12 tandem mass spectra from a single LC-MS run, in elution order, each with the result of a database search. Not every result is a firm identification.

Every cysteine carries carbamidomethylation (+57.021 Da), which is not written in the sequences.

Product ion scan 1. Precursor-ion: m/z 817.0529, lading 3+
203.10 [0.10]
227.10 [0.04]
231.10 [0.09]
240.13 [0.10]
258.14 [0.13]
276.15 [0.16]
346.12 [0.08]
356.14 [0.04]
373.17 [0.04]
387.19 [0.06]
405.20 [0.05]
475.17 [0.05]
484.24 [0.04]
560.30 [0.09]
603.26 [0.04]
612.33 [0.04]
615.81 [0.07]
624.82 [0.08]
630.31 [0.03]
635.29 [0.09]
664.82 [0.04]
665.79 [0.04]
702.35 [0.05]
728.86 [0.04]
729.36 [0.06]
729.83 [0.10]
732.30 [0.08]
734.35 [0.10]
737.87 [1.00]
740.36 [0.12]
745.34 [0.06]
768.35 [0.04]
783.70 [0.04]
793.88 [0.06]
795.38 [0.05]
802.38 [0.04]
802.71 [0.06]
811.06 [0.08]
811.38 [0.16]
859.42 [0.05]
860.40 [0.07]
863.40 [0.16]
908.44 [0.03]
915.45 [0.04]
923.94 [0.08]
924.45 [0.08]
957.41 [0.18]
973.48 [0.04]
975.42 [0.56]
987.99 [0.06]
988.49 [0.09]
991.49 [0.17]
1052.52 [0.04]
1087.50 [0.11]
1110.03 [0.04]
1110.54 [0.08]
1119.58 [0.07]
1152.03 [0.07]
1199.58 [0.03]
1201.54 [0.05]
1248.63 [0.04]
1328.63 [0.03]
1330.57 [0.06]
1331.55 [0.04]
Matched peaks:
737.87 y12++
975.42 b8
957.41 b8-H2O
991.49 y8
811.38 precursor-NH3+++
863.40 y7
276.15 y2
258.14 y2-H2O
740.36 y18+++
1087.50 b18++
729.83 b12++
203.10 y3++
734.35 y6
988.49 y16++ 13C
231.10 b2
635.29 y5
560.30 y9++
811.06 precursor-H2O+++
1110.54 y18++ 13C
923.94 y15++
732.30 b6
624.82 y10++
346.12 b3
1119.58 y9
860.40 b7
615.81 y10-H2O++
1152.03 b19++
987.99 y16++
387.19 y3-H2O
729.36 y12-NH3++
793.88 b13++
1330.57 b11
475.17 b4
859.42 y14++
795.38 y13++
405.20 y3
227.10 int PE
728.86 y12-H2O++
1110.03 y18++
356.14 int PEE
1248.63 y10
373.17 int DEK
484.24 int PEEK
603.26 b5
1052.52 y17++
665.79 b11++
973.48 y8-H2O
Proposed sequence: TEDEKEKDPEEKKEVTEEEK (99%)
Mass error: -0.9 ppm
Matched intensity: 86%
Protein match: Histone deacetylase 1 (HDAC1, Q13547)
Species: Homo sapiens

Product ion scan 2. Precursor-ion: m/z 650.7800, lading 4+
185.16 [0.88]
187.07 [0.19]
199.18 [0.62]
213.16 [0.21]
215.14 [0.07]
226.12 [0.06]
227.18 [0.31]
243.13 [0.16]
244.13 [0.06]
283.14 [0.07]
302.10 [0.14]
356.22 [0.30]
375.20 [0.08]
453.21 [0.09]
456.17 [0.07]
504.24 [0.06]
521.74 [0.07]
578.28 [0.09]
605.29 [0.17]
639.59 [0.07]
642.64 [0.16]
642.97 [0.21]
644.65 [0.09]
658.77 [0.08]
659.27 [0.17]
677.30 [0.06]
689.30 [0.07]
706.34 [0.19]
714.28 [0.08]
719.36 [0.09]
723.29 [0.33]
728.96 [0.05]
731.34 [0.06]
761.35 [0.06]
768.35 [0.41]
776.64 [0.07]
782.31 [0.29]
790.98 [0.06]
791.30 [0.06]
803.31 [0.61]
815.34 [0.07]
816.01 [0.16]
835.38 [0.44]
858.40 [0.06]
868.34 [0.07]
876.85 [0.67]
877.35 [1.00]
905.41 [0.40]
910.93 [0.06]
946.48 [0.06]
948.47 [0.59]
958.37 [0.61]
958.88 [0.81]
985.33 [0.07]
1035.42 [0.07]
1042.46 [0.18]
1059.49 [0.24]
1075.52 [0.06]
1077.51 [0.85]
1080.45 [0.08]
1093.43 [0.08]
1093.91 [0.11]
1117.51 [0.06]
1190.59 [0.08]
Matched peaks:
877.35 y13++ 13C
958.88 y14++ 13C
876.85 y13++
803.31 y12++
958.37 y14++
768.35 y6
905.41 y7
723.29 y11++
782.31 y18+++
1042.46 y8
605.29 y5
302.10 int GED
453.21 y7++
375.20 y3
714.28 y11-H2O++
658.77 y10++
521.74 y8++
815.34 y19+++
868.34 y13-NH3++
504.24 y4
Proposed sequence: (+43.01)-IVGEDKYFCENCHHYTEAER (99%)
Mass error: +2.0 ppm
Matched intensity: 45%
Protein match: Ubiquitin carboxyl-terminal hydrolase 1 (USP1, O94782)
Species: Homo sapiens

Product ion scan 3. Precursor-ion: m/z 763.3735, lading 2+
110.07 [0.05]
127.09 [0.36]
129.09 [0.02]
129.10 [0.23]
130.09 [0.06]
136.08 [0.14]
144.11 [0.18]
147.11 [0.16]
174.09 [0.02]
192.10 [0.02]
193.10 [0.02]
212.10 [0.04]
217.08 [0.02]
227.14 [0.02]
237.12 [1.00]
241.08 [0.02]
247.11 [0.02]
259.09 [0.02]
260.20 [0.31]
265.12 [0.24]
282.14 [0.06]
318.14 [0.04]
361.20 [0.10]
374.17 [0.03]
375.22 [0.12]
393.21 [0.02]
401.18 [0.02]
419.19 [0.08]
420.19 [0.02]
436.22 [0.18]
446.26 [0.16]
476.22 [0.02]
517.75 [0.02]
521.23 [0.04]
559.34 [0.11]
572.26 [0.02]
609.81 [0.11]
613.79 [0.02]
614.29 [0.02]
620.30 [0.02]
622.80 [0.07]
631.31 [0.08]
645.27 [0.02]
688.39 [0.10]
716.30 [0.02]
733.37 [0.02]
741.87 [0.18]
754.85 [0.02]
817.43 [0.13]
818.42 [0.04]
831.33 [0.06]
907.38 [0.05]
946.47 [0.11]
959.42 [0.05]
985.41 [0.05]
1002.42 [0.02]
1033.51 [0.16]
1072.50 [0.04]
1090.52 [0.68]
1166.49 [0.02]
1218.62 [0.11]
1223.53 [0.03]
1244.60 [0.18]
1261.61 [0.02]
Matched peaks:
1090.52 y10
260.20 y2
129.10 y1-H2O
436.22 b3
1033.51 y9
147.11 y1
446.26 y4
136.08 imm(Y)
817.43 y7
375.22 y3
946.47 y8
609.81 y11++
559.34 y5
1218.62 y11
688.39 y6
419.19 b3-NH3
130.09 y1-NH3
754.85 precursor-NH3++
217.08 int SE
241.08 int EE-H2O
259.09 int EE
Proposed sequence: (+43.01)-TYKGSEEELADIK (75%); alternatively TYK(+43.01)GSEEELADIK (25%)
Positional isomers that this scan does not fully resolve.
Protein match: DnaJ homolog subfamily C member 9 (DNAJC9, Q8WXX5)
Species: Homo sapiens

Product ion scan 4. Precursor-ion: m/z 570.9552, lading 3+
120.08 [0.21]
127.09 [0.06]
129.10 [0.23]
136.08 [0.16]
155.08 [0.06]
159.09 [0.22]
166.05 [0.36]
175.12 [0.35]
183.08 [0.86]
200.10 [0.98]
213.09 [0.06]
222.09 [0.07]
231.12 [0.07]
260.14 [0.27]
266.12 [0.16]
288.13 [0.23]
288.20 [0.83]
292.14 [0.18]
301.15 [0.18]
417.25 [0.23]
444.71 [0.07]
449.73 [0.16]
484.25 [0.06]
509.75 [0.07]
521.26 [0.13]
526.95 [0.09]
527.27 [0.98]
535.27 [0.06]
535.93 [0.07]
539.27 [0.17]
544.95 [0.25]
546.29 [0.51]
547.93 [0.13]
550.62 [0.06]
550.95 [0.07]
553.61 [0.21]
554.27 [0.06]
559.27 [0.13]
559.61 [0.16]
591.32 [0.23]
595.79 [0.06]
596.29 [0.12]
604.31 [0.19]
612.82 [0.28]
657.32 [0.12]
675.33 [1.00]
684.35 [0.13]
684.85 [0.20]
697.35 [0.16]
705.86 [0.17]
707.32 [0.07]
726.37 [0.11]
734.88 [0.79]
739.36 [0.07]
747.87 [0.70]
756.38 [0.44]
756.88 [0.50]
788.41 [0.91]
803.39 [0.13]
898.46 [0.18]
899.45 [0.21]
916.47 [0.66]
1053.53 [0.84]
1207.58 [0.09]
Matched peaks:
675.33 y5
200.10 b2
527.27 y8++
788.41 y6
183.08 b2-NH3
1053.53 y8
288.20 y2
747.87 y11-NH3++
916.47 y7
546.29 y4
756.88 y11++ 13C
756.38 y11++
175.12 y1
612.82 y9++
260.14 int TW-CO
417.25 y3
288.13 int TW
159.09 imm(W)
899.45 y7-NH3
604.31 y9-NH3++
301.15 b3
898.46 y7-H2O
705.86 y10++
697.35 y10-NH3++
449.73 y7-H2O++
657.32 y5-H2O
596.29 int TWK(+43.01)H
Proposed sequence: AQTWK(+43.01)HQLEEELR (60%); alternatively (+43.01)-AQTWKHQLEEELR (40%)
Positional isomers that this scan does not fully resolve.
Protein match: Targeting protein for Xklp2 (TPX2, Q9ULW0)
Species: Homo sapiens

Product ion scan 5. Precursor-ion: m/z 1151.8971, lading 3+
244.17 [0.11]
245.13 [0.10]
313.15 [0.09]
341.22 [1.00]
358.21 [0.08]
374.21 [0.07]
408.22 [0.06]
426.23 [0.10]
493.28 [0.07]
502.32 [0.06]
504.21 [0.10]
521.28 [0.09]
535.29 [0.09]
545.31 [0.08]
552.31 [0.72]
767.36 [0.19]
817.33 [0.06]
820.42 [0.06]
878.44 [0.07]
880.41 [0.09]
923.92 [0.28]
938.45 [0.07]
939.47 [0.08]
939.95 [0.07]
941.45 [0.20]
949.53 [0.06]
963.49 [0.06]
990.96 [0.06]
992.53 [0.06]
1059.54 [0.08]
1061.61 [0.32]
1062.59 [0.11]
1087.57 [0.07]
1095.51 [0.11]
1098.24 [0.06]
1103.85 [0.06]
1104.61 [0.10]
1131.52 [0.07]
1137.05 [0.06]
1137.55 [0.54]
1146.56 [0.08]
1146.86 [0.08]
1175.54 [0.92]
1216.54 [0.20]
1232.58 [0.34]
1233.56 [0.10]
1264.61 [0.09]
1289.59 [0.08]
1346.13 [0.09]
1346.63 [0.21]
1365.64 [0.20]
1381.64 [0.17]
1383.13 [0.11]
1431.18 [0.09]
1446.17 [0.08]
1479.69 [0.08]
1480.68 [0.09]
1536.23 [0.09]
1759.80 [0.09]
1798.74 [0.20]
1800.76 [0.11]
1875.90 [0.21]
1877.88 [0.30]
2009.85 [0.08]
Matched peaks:
341.22 y3
1175.54 y23++
552.31 y5
923.92 y19++
1346.63 y26++ 13C
767.36 y16++
1381.64 y27++
1095.51 b19++
244.17 y2
504.21 int PYQD
1104.61 b9
880.41 y18++
1346.13 y26++
535.29 y5-NH3
1264.61 y13
1759.80 y18
1087.57 b9-NH3
878.44 b7
374.21 int PIY
408.22 int VPNP
Proposed sequence: (+43.01)-FPIYKADLIPYQDSPEGPDHSSASSGVPNPPK (55%); alternatively FPIYK(+43.01)ADLIPYQDSPEGPDHSSASSGVPNPPK (35%)
Positional isomers that this scan does not fully resolve.
Protein match: General transcription factor 3C polypeptide 2 (GTF3C2, Q8WUA4)
Species: Homo sapiens

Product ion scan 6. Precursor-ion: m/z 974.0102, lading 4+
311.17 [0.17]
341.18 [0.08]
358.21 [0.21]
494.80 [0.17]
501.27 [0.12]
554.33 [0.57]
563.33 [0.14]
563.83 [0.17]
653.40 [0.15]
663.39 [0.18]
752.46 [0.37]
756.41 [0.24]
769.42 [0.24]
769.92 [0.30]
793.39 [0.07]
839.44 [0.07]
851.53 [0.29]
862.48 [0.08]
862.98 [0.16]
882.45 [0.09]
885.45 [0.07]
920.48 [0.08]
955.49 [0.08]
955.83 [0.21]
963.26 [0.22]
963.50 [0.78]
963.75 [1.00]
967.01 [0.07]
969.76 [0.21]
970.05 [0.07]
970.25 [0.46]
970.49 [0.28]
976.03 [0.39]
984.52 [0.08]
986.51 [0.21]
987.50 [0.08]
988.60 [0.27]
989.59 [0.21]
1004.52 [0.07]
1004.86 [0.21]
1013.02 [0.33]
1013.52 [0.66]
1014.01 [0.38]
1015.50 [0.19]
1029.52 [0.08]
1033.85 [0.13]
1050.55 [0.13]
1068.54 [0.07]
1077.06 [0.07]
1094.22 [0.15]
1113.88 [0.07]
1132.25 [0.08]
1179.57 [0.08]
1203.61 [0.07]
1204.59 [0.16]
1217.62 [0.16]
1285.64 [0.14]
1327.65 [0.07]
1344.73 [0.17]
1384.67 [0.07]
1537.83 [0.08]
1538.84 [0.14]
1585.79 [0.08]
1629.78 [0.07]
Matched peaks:
963.50 b16++
1013.52 y19++ 13C
554.33 y5
752.46 y7
1013.02 y19++
769.92 y14++ 13C
851.53 y8
988.60 y9
769.42 y14++
358.21 y3
955.83 y26+++ 13C
969.76 precursor-NH3++++
1004.86 y27+++ 13C
663.39 y12++
494.80 y9++
311.17 int PVN
563.83 y10++ 13C
653.40 y6
563.33 y10++
1538.84 y14 13C
501.27 b4
882.45 b7
955.49 y26+++
984.52 y18++
1029.52 b8
862.48 y16++
341.18 y3-NH3
1537.83 y14
1384.67 b24++
1077.06 y20++
1068.54 y20-NH3++
1004.52 y27+++
1113.88 b29+++
Proposed sequence: (+43.01)-LSEKIMHFPTWVDLKGEDSVPDTVHHVVVPVNPK (90%)
Mass error: +3.5 ppm
Matched intensity: 54%
Protein match: ATP-dependent RNA helicase DDX1 (DDX1, Q92499)
Species: Homo sapiens

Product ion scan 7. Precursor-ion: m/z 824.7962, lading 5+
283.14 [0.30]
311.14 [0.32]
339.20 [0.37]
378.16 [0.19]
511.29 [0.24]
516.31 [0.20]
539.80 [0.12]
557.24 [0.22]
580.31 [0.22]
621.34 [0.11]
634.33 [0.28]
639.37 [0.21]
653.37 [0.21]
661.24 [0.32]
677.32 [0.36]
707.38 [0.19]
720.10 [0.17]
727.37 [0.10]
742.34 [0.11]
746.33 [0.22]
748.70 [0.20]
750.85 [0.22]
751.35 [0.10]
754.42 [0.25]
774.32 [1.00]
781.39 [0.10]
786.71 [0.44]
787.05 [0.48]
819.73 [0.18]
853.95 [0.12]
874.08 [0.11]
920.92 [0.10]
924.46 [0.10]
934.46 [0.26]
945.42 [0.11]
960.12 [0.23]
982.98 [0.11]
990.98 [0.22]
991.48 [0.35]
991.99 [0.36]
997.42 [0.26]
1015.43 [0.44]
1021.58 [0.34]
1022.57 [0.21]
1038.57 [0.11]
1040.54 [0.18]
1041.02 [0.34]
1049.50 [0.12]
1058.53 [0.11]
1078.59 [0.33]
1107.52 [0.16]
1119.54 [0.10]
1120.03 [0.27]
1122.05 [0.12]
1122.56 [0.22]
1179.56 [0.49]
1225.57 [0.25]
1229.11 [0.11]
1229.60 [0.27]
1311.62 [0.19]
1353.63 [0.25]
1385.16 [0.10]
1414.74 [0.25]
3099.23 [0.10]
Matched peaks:
774.32 b6
1179.56 y22++
786.71 y22+++
1015.43 b9
339.20 int PLQ
677.32 b12++
991.48 y19++ 13C
1021.58 y10
1078.59 y11
661.24 b5
311.14 int FY
283.14 int FY-CO
1229.60 y23++ 13C
997.42 b9-H2O
1353.63 b12
1225.57 b11
754.42 y7
511.29 y10++
1122.56 y21++ 13C
746.33 a6
990.98 y19++
580.31 int PGSPLQ
750.85 b13++
653.37 y6
516.31 y5
707.38 y14++
819.73 y23+++
1040.54 y20++
853.95 y17++
539.80 y11++
1122.05 y21++
874.08 y24+++
742.34 b13-NH3++
621.34 y12++
1229.11 y23++
Proposed sequence: YDNMHIPGSPLQFYVDYVNCGHVTAYGPGLTHGVVNK (99%)
Mass error: +0.9 ppm
Matched intensity: 64%
Protein match: Filamin-A (FLNA, P21333)
Species: Homo sapiens

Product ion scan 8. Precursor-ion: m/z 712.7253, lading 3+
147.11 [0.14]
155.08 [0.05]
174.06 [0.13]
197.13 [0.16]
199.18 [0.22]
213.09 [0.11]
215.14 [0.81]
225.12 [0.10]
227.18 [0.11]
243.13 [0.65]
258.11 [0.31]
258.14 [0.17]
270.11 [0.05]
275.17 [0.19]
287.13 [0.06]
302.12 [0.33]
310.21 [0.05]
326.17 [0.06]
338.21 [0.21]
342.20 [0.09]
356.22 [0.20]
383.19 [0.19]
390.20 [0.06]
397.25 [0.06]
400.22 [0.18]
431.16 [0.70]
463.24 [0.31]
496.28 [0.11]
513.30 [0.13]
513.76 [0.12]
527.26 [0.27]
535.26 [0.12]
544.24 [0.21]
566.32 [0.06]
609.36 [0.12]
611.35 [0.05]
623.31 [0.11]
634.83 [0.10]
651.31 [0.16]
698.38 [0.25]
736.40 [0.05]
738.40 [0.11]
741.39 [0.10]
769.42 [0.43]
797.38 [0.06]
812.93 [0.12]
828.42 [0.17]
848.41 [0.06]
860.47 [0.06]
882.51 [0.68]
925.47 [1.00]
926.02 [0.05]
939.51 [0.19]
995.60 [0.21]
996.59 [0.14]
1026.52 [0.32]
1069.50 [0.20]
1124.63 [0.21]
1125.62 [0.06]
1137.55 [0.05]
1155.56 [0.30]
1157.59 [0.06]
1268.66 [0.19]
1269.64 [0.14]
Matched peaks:
925.47 y8
215.14 a2
243.13 b2
1026.52 y9
463.24 y8++
1155.56 y10
527.26 y4
698.38 b12++
199.18 int LL-CO
338.21 b3-H2O
356.22 b3
275.17 y2
1268.66 y11
400.22 int LDK(+43.01)
828.42 y7
258.14 y2-NH3
651.31 int PSTLHD
147.11 y1
513.30 int LLDK(+43.01)
513.76 y9++
738.40 b6-NH3
623.31 y5-NH3
227.18 int LL
741.39 y6
225.12 b2-H2O
634.83 y11++
342.20 int LLD
287.13 int DK(+43.01)
390.20 y3
566.32 b5-H2O
1137.55 y10-H2O
Proposed sequence: ELLLDK(+43.01)LLETPSTLHDQK (85%); alternatively (+43.01)-ELLLDKLLETPSTLHDQK (15%)
Positional isomers that this scan does not fully resolve.
Mass error: +3.1 ppm
Matched intensity: 56%
Protein match: Exocyst complex component 2 (EXOC2, Q96KP1)
Species: Homo sapiens

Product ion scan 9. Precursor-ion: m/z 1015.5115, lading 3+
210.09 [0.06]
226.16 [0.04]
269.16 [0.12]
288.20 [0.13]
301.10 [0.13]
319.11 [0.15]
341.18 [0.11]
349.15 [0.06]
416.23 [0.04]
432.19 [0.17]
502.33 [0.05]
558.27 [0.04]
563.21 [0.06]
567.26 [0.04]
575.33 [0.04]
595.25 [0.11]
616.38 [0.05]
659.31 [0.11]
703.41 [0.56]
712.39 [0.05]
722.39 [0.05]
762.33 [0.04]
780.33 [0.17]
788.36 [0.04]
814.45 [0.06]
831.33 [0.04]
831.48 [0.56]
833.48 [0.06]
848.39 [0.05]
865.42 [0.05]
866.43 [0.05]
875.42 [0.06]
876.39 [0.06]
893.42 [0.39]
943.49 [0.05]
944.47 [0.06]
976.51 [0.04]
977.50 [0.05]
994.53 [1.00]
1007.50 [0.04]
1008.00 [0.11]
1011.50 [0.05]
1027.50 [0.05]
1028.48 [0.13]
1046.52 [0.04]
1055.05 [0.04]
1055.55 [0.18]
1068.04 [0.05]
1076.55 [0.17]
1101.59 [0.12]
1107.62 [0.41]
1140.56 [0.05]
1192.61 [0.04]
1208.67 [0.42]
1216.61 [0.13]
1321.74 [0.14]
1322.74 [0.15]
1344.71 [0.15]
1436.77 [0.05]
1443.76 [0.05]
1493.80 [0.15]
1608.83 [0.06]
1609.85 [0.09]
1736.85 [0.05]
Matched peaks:
994.53 y8
831.48 y7
703.41 y6
1208.67 y10
1107.62 y9
893.42 b8
780.33 b7
1076.55 y18++
432.19 b4
1493.80 y13
1322.74 y11 13C
319.11 b3
1321.74 y11
288.20 y2
301.10 b3-H2O
1216.61 y21-H2O++
269.16 int PK(+43.01)
659.31 int PK(+43.01)FQD
595.25 b5
349.15 int YGQ
814.45 y7-NH3
875.42 b8-H2O
1608.83 y14
876.39 b8-NH3
616.38 y5
502.33 y4
1068.04 y18-NH3++
1436.77 y12
977.50 y8-NH3
1736.85 y15
865.42 a8
976.51 y8-H2O
416.23 int PK(+43.01)F
567.26 a5
762.33 b7-H2O
Proposed sequence: ASCLYGQLPK(+43.01)FQDGDLTLYQSNTILR (99%)
Mass error: +1.8 ppm
Matched intensity: 75%
Protein match: Glutathione S-transferase P (GSTP1, P09211)
Species: Homo sapiens

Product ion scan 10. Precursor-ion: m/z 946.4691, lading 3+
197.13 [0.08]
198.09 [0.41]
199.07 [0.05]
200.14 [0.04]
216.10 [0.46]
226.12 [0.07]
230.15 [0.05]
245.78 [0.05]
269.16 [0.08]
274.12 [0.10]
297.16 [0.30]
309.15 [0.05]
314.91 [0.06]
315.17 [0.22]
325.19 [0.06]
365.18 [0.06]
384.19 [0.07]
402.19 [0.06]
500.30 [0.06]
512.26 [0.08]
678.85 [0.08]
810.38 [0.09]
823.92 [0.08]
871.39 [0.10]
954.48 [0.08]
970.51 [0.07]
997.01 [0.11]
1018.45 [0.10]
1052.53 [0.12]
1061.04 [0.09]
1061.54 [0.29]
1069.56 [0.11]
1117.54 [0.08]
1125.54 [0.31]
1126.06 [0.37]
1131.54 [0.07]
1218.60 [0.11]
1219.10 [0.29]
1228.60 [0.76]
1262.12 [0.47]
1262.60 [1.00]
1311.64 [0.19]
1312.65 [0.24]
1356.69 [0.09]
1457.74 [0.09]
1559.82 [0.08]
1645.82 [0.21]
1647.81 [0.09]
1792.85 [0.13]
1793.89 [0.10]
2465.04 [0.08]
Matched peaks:
1228.60 y11
1262.12 y22++
216.10 b2
198.09 b2-H2O
1125.54 y20++
297.16 b3-H2O
1219.10 y21++ 13C
315.17 b3
1645.82 y15
1311.64 y23++
1052.53 y19-NH3++
997.01 y18++
1218.60 y21++
274.12 int SW
871.39 y8
1018.45 y9
1457.74 y13
1061.04 y19++
1356.69 y12
512.26 y4
678.85 y12++
1131.54 y10
384.19 b4-H2O
365.18 y3
402.19 b4
230.15 int TK
199.07 b2-NH3
Proposed sequence: NTVSWEQSLFSTTKPLFSSGQFSMK (99%)
Mass error: +4.0 ppm
Matched intensity: 59%
Protein match: Outer kinetochore KNL1 complex subunit KNL1 (KNL1, Q8NG31)
Species: Homo sapiens

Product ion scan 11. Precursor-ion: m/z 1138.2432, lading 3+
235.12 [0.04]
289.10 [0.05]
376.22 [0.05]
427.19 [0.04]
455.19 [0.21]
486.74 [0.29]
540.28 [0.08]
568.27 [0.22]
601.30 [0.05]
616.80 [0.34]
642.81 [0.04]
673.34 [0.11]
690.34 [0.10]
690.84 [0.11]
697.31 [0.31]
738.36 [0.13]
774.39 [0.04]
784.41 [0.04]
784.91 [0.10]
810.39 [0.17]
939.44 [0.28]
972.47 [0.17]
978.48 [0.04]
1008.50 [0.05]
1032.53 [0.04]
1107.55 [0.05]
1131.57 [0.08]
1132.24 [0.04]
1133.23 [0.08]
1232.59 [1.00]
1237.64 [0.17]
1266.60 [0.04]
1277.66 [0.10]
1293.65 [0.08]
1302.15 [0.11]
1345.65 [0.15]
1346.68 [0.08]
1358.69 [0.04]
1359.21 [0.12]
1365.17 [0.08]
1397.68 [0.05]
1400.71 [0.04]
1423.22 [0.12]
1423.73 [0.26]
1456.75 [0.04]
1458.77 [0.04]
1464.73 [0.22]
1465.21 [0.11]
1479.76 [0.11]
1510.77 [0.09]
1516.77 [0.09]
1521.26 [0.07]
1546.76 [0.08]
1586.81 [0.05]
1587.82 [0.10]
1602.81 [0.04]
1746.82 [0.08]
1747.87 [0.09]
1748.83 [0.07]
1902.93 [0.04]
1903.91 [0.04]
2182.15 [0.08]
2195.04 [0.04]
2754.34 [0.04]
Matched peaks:
1232.59 y10
616.80 y10++
697.31 b6
486.74 y8++
939.44 b8
1423.73 y25++ 13C
568.27 b5
455.19 b4
810.39 b7
1237.64 y22++
972.47 y8
1345.65 y11
738.36 y6
1423.22 y25++
690.84 b12-H2O++ 13C
1479.76 y26++
673.34 y11++
1302.15 y23++
784.91 y14-H2O++
690.34 b12-H2O++
1510.77 b13
1746.82 y15
1293.65 y23-NH3++
540.28 a5
289.10 int CAG
1008.50 y18++
601.30 y5
1586.81 y14
1397.68 b12
427.19 a4
1902.93 y17
1266.60 b11-H2O
1132.24 precursor-H2O+++
1032.53 y27+++
1458.77 y12
642.81 b11++
784.41 b14++
1358.69 y24++
235.12 int PH
Proposed sequence: DTTHLEIEPFTLLGVCAGLIPYPHHNQSPR (99%)
Mass error: +1.3 ppm
Matched intensity: 74%
Protein match: DNA-directed RNA polymerase III subunit RPC2 (POLR3B, Q9NW08)
Species: Homo sapiens

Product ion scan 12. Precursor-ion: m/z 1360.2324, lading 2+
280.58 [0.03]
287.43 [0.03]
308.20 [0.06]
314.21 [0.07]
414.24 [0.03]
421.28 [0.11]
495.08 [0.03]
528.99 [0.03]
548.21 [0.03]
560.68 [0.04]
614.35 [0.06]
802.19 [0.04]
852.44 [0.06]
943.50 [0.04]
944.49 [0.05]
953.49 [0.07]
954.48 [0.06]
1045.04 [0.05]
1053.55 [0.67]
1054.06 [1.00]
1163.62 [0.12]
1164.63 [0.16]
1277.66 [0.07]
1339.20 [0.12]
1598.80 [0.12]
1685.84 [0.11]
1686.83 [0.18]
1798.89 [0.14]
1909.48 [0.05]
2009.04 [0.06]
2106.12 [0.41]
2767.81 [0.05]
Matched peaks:
1054.06 y20++ 13C
1053.55 y20++
2106.12 y20
1686.83 y16 13C
1164.63 y11 13C
1798.89 y17
1163.62 y11
1598.80 y15
421.28 int PPIL
1685.84 y16
953.49 y9
314.21 int ILS
1277.66 y12
308.20 int PPI
2009.04 y19
852.44 y8
614.35 b5
1045.04 y20-NH3++
Proposed sequence: (+43.01)-SLIEKPPILSSSFNPITGTMLAGFR (85%); alternatively something else (15%)
Mass error: +3.2 ppm
Matched intensity: 85%
Protein match: Mediator of RNA polymerase II transcription subunit 19 (MED19, A0JLT2)
Species: Homo sapiens

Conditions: Organism(s): Homo sapiens. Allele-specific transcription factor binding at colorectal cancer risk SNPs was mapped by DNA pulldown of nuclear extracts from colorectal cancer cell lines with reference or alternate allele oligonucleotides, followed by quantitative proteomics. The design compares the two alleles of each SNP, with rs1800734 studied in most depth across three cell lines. The sample: strain: LoVo. Protease: trypsin. Fragmentation technique: HCD.